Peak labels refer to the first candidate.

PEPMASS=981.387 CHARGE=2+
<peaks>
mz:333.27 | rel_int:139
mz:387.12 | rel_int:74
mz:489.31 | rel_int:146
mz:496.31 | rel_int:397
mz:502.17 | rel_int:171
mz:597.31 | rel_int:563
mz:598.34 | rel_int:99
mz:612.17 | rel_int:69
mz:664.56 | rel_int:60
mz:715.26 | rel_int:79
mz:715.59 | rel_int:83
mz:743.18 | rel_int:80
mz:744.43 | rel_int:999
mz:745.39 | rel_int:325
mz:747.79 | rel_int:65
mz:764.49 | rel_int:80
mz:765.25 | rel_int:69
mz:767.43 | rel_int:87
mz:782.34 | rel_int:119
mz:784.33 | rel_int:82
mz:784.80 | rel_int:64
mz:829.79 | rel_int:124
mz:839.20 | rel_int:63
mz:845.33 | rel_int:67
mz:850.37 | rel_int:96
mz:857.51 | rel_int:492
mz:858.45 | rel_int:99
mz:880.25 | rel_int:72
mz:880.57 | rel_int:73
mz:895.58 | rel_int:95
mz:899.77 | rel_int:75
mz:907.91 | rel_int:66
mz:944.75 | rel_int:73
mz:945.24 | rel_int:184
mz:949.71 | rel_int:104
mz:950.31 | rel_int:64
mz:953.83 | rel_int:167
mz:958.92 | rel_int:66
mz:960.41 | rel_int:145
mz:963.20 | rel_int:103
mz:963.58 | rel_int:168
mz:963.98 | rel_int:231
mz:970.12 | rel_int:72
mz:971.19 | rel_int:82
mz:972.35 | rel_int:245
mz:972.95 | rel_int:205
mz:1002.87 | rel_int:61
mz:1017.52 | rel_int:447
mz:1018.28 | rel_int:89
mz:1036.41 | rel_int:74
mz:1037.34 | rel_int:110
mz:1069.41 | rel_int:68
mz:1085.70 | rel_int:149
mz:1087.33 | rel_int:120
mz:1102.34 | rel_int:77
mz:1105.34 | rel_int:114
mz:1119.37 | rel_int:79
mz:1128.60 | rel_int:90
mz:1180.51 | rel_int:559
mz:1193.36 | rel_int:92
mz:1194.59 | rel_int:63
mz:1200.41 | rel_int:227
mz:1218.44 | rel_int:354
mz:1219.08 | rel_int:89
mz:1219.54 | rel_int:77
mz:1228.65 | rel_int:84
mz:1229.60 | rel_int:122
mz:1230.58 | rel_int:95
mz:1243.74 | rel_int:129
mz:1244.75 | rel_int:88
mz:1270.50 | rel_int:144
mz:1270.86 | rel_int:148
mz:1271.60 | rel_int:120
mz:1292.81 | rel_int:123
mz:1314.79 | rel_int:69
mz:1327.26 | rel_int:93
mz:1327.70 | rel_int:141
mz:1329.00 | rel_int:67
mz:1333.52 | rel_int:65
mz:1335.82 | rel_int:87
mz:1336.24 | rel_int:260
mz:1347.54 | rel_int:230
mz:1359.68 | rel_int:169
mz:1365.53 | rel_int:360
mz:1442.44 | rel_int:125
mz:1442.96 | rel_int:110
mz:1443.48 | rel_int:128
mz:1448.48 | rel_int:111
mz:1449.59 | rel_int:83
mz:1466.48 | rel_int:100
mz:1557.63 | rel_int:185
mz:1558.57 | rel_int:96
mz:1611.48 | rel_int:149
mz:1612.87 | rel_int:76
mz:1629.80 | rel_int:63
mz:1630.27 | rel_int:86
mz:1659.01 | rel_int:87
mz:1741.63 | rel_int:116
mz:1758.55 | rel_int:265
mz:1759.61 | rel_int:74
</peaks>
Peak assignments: 333.27 (y3) | 496.31 (y4) | 597.31 (y5) | 744.43 (y6) | 857.51 (y7) | 1017.52 (y8) | 1180.51 (y9) | 1327.70 (y10) | 664.56 (y10++) | 1557.63 (y12) | 829.79 (y13++) | 880.57 (y14++) | 782.34 (b7) | 945.24 (b8) | 1105.34 (b9) | 1218.44 (b10) | 1365.53 (b11) | 1466.48 (b12) | 1629.80 (b13) | 1758.55 (b14) | 387.12 (b4-H2O) | 502.17 (b5-H2O) | 1087.33 (b9-H2O) | 1200.41 (b10-H2O) | 1347.54 (b11-H2O) | 1448.48 (b12-H2O) | 972.35 (precursor-H2O++) | 598.34 (y5 13C) | 745.39 (y6 13C) | 858.45 (y7 13C) | 1449.59 (b12-H2O 13C) | 1558.57 (y12 13C) | 1759.61 (b14 13C)
Candidate peptides:
1. SDTTDDM(+15.99)YC(+57.02)IFTYEGK - 0.99
Mods: oxidation on M7 and carbamidomethylation on C9 | Calculated mass: 1960.7707 Da | Intensity explained: 53% | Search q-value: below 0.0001 | Protein: ADF-H domain-containing protein (AB1Y20_016788, A0AB34IB35) | Location: 61-76 | Organism: Prymnesium parvum | Residues the ladder does not order: S1-D2, G15-K16

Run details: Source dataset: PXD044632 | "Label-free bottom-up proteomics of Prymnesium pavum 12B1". The analysed material came from Prymnesium parvum. Bottom-up label-free proteomics of the haptophyte alga Prymnesium parvum strain 12B1, aimed at finding tryptic peptides that confirm expression of the putative giant PKZILLA polyketide synthase proteins. One cell pellet was digested and injected three times as technical replicates. The sample: strain: 12B1; material: lyophilized cell pellet; extract: tryptic peptides (urea/SDS lysate). The protease here was trypsin. Instrument: Orbitrap Fusion; fragmentation: CID. Fragment tolerance: 0.5 m/z.